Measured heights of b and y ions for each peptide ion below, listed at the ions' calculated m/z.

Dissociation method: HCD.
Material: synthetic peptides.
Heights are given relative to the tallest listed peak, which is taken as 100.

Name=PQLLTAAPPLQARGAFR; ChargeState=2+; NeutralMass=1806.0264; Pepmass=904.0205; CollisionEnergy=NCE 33
m/z | RelativeIntensity | Ion
--- | --- | ---
175.119 | 44 | y1
226.119 | 100 | b2
339.203 | 85 | b3
450.246 | 6 | y4
452.287 | 26 | b4
556.820 | 39 | y10^2+
606.347 | 7 | y5
624.372 | 9 | b6
677.384 | 9 | y6
678.381 | 8 | y13^2+
695.409 | 16 | b7
734.923 | 8 | y14^2+
791.465 | 7 | y15^2+
855.494 | 10 | y16^2+
1112.632 | 63 | y10
1183.669 | 17 | y11
1254.707 | 16 | y12
1355.754 | 9 | y13

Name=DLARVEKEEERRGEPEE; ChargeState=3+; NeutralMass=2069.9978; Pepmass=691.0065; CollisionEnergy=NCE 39
m/z | RelativeIntensity | Ion
--- | --- | ---
148.060 | 54 | y1
229.118 | 73 | b2
277.103 | 5 | y2
300.155 | 11 | b3
374.156 | 73 | y3
436.715 | 95 | y7^2+
456.257 | 43 | b4
471.256 | 19 | b8^2+
501.236 | 100 | y8^2+
565.757 | 35 | y9^2+
678.349 | 8 | b11^2+
684.367 | 51 | b6
694.326 | 41 | y11^2+
716.321 | 14 | y6
758.847 | 16 | y12^2+
808.382 | 54 | y13^2+
812.462 | 22 | b7
849.432 | 16 | b14^2+
941.505 | 19 | b8
1070.548 | 22 | b9
1199.590 | 11 | b10

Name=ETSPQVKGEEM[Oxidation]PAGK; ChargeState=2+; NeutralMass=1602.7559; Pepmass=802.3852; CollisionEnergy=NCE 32
m/z | RelativeIntensity | Ion
--- | --- | ---
147.113 | 7 | y1
204.134 | 31 | y2
231.098 | 2 | b2
275.171 | 3 | y3
372.224 | 66 | y4
519.260 | 11 | y5
543.241 | 9 | b5
595.298 | 3 | y11^2+
616.777 | 4 | b11^2+
642.309 | 12 | b6
643.824 | 100 | y12^2+
648.302 | 8 | y6
687.340 | 37 | y13^2+
737.864 | 12 | y14^2+
827.426 | 2 | b8
834.366 | 54 | y8
962.461 | 35 | y9
1061.530 | 17 | y10
1085.511 | 9 | b10
1232.546 | 10 | b11
1286.641 | 12 | y12

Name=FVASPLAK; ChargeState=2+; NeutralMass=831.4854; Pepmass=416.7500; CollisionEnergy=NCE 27
m/z | RelativeIntensity | Ion
--- | --- | ---
147.113 | 2 | y1
218.150 | 8 | y2
247.144 | 27 | b2
318.181 | 5 | b3
331.234 | 1 | y3
405.213 | 2 | b4
428.287 | 27 | y4
515.319 | 11 | y5
586.356 | 100 | y6
685.424 | 16 | y7

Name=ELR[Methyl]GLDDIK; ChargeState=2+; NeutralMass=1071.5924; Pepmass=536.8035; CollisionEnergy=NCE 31
m/z | RelativeIntensity | Ion
--- | --- | ---
147.113 | 37 | y1
260.197 | 63 | y2
375.224 | 5 | y3
407.209 | 2 | b7^2+
413.251 | 2 | b3
472.282 | 7 | y8^2+
583.356 | 1 | b5
660.356 | 2 | y6
698.383 | 11 | b6
813.410 | 100 | b7
926.494 | 12 | b8

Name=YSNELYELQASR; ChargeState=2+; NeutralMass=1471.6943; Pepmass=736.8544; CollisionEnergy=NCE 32
m/z | RelativeIntensity | Ion
--- | --- | ---
175.119 | 7 | y1
251.103 | 8 | b2
262.151 | 7 | y2
333.188 | 14 | y3
365.146 | 8 | b3
461.247 | 18 | y4
494.188 | 15 | b4
574.331 | 31 | y5
607.272 | 5 | b5
703.373 | 44 | y6
866.437 | 100 | y7
979.521 | 45 | y8
1108.563 | 15 | y9
1222.606 | 13 | y10
1309.638 | 9 | y11

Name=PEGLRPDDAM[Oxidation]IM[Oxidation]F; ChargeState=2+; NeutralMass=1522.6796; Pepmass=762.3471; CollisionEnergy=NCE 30
m/z | RelativeIntensity | Ion
--- | --- | ---
166.086 | 2 | y1
227.103 | 8 | b2
284.124 | 4 | b3
313.122 | 52 | y2
397.208 | 2 | b4
426.206 | 10 | y3
440.712 | 1 | b8^2+
476.230 | 12 | b9^2+
549.748 | 100 | b10^2+
553.309 | 12 | b5
573.241 | 1 | y4
606.290 | 26 | b11^2+
679.808 | 14 | b12^2+
765.389 | 7 | b7
880.416 | 10 | b8
951.453 | 9 | b9
971.385 | 1 | y8
1098.488 | 24 | b10
1211.573 | 15 | b11
1297.592 | 2 | y11

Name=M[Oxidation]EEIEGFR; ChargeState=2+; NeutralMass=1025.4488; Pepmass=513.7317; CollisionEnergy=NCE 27
m/z | RelativeIntensity | Ion
--- | --- | ---
175.119 | 10 | y1
277.085 | 54 | b2
311.171 | 2 | y5^2+
322.187 | 4 | y2
379.209 | 64 | y3
406.128 | 54 | b3
508.251 | 95 | y4
519.212 | 11 | b4
621.336 | 89 | y5
648.255 | 4 | b5
750.378 | 100 | y6
879.421 | 25 | y7

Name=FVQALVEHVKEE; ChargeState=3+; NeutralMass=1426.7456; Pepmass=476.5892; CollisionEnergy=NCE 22
m/z | RelativeIntensity | Ion
--- | --- | ---
148.060 | 2 | y1
247.144 | 26 | b2
277.103 | 1 | y2
321.166 | 2 | y5^2+
375.203 | 5 | b3
405.198 | 3 | y3
435.222 | 4 | y7^2+
446.240 | 1 | b4
491.764 | 6 | y8^2+
504.266 | 2 | y4
527.282 | 26 | y9^2+
591.312 | 100 | y10^2+
640.854 | 17 | b11^2+
658.392 | 1 | b6
770.368 | 3 | y6
869.436 | 2 | y7
982.520 | 1 | y8

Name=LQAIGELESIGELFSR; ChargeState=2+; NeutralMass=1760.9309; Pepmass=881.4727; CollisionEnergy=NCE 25
m/z | RelativeIntensity | Ion
--- | --- | ---
175.119 | 8 | y1
242.150 | 54 | b2
262.151 | 12 | y2
313.187 | 70 | b3
409.219 | 12 | y3
426.271 | 24 | b4
483.293 | 6 | b5
522.303 | 12 | y4
612.335 | 12 | b6
651.346 | 8 | y5
708.367 | 46 | y6
725.419 | 8 | b7
760.901 | 14 | y14^2+
821.452 | 18 | y7
824.931 | 6 | y15^2+
854.462 | 14 | b8
908.484 | 38 | y8
941.494 | 6 | b9
1037.526 | 44 | y9
1054.578 | 6 | b10
1150.610 | 34 | y10
1240.642 | 2 | b12
1279.653 | 16 | y11
1336.674 | 100 | y12
1449.758 | 28 | y13
1500.794 | 2 | b14
1520.796 | 46 | y14

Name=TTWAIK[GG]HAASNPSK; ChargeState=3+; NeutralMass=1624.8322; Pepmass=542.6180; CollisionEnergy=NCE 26
m/z | RelativeIntensity | Ion
--- | --- | ---
147.113 | 3 | y1
203.103 | 20 | b2
331.198 | 4 | y3
389.182 | 2 | b3
406.206 | 2 | y8^2+
445.241 | 1 | y4
460.219 | 2 | b4
476.754 | 1 | b7^2+
527.275 | 8 | y9^2+
532.273 | 3 | y5
583.817 | 15 | y10^2+
603.310 | 3 | y6
619.336 | 39 | y11^2+
674.347 | 6 | y7
712.376 | 100 | y12^2+
762.900 | 7 | y13^2+
811.406 | 3 | y8
1053.544 | 1 | y9

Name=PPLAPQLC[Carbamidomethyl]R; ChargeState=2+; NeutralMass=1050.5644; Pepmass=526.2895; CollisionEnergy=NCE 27
m/z | RelativeIntensity | Ion
--- | --- | ---
175.119 | 3 | y1
195.113 | 4 | b2
308.197 | 10 | b3
335.150 | 1 | y2
337.176 | 9 | y5^2+
372.695 | 5 | y6^2+
379.234 | 25 | b4
477.763 | 100 | y8^2+
576.292 | 2 | y4
604.345 | 1 | b6
673.345 | 56 | y5
717.429 | 2 | b7
744.382 | 31 | y6
857.466 | 23 | y7
877.460 | 2 | b8
954.519 | 38 | y8

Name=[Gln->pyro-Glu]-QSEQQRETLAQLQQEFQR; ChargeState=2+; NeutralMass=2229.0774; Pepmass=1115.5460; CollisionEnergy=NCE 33
m/z | RelativeIntensity | Ion
--- | --- | ---
175.119 | 100 | y1
199.071 | 4 | b2
303.178 | 19 | y2
328.114 | 14 | b3
450.246 | 71 | y3
456.173 | 25 | b4
542.257 | 6 | b9^2+
577.775 | 7 | b10^2+
579.289 | 23 | y4
584.231 | 21 | b5
641.805 | 3 | b11^2+
698.347 | 10 | b12^2+
707.347 | 26 | y5
740.332 | 22 | b6
823.934 | 12 | y13^2+
826.405 | 5 | b14^2+
835.406 | 28 | y6
869.375 | 18 | b7
887.963 | 13 | y14^2+
890.927 | 4 | b15^2+
948.490 | 35 | y7
951.993 | 60 | y15^2+
970.422 | 13 | b8
1016.514 | 7 | y16^2+
1076.548 | 36 | y8
1083.506 | 27 | b9
1147.585 | 53 | y9
1154.544 | 30 | b10
1260.670 | 28 | y10
1282.602 | 30 | b11
1361.717 | 32 | y11
1395.686 | 19 | b12
1490.760 | 25 | y12
1523.745 | 19 | b13
1651.803 | 8 | b14
1780.846 | 16 | b15
1927.914 | 2 | b16